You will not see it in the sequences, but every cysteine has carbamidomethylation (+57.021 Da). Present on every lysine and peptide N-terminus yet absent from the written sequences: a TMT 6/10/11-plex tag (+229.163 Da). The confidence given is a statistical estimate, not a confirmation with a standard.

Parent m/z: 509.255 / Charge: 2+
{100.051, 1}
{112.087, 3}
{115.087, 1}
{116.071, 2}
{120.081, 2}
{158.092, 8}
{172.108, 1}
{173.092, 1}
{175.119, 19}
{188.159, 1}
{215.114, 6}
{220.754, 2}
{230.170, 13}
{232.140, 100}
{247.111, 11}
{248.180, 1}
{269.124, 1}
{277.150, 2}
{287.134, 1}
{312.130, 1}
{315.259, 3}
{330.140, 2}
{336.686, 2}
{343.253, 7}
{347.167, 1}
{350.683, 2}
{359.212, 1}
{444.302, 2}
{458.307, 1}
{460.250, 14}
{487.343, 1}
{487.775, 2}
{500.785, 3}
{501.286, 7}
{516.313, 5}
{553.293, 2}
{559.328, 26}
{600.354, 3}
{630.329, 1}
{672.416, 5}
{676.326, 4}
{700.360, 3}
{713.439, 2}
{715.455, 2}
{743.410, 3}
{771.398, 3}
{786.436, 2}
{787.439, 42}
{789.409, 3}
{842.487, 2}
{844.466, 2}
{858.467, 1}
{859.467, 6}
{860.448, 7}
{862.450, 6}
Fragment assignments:
y(2) +PM	247.111
b(1) +E	359.212
b(3) +HG	553.293
b(4) +F	700.360
b(4) 2+	350.683
b(5) +A	771.398
immonium F	120.081
whole tag	230.170
Peptide call: EHGFAPM (confidence 25%); else none of these (confidence 75%)
Neutral mass: 1016.495 Da

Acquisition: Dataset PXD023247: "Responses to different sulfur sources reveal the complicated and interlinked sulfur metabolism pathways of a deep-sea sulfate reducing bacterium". The analysed material came from Oceanidesulfovibrio marinus. The sample: run type: fraction series; strain: CS1; material: cells. The proteins underwent trypsin digestion. Spectra were acquired by HCD fragmentation; the instrument was Q Exactive Plus.